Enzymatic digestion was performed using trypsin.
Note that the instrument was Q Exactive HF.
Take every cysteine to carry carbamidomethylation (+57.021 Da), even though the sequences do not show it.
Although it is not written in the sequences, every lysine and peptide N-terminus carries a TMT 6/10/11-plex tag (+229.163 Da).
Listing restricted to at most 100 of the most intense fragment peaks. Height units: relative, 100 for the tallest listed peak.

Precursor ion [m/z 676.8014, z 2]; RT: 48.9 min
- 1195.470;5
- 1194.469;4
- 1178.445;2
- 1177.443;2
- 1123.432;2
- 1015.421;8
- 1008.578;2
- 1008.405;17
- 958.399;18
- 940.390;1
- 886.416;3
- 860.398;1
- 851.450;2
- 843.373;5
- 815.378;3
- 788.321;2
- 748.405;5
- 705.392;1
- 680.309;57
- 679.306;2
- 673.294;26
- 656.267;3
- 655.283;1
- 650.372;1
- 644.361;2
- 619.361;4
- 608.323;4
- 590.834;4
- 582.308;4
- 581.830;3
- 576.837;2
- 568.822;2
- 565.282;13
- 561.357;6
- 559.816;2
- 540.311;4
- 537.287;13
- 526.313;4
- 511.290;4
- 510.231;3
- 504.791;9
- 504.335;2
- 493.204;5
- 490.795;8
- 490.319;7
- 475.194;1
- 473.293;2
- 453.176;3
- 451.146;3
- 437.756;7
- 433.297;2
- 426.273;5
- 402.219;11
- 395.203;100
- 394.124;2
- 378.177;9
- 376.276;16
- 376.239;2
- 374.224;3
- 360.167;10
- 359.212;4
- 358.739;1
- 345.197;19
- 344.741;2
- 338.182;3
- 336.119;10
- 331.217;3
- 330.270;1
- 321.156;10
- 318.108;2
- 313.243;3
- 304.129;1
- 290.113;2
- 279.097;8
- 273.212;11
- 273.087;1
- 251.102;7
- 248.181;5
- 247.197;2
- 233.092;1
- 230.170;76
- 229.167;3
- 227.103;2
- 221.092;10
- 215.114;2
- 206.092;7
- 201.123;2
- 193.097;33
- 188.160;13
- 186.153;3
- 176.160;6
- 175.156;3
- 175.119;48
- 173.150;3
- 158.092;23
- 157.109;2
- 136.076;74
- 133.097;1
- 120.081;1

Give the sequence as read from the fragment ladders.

Precursor m/z = 676.8014, charge = 2+, neutral mass = 1351.588 Da.

From the C-terminus, the y series, with water plus one proton (19.018) as its origin:
y1 175.119: +156.101 = R
y2 338.182: +163.063 = Y
y3 395.203: +57.021 = G
y4 510.231: +115.028 = D
y5 673.294: +163.063 = Y
y6 788.321: +115.027 = D
y8 1008.405: +220.084 = maybe G + Y; order not shown
Last y ion to whole peptide (MH+): 344.19 = D with the terminal +229.16

b series read N-terminus first; origin at a proton (1.007):
b1 345.197: +344.190 = D with the terminal +229.16
b2 402.219: +57.022 = G
b3 565.282: +163.063 = Y
b4 680.309: +115.027 = D
b5 843.373: +163.064 = Y
b6 958.399: +115.026 = D
b7 1015.421: +57.022 = G
Last b ion to whole peptide (MH+, less water): 319.16 = maybe R + Y; order not shown

This spectrum was matched to DGYDYDGYR, which has a computed mass of 1351.588 Da.

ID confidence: almost certain, 99%
Fragment ions:
395.203  y3
230.170  whole tag
136.076  imm(Y)
680.309  b4
175.119  y1
193.097  int. GY-CO
673.294  y5
158.092  y1-NH3
345.197  b1
958.399  b6
1008.405  y8
565.282  b3
537.287  a3
402.219  b2
221.092  int. GY
321.156  y2-NH3
336.119  int. GYD
378.177  y3-NH3
279.097  int. YD
1015.421  b7
251.102  int. YD-CO
493.204  y4-NH3
843.373  b5
374.224  a2
338.182  y2
510.231  y4
451.146  int. DYDG
656.267  y5-NH3
815.378  a5
394.124  int. DYD
788.321  y6
157.109  y1-H2O
940.390  b6-H2O
655.283  y5-H2O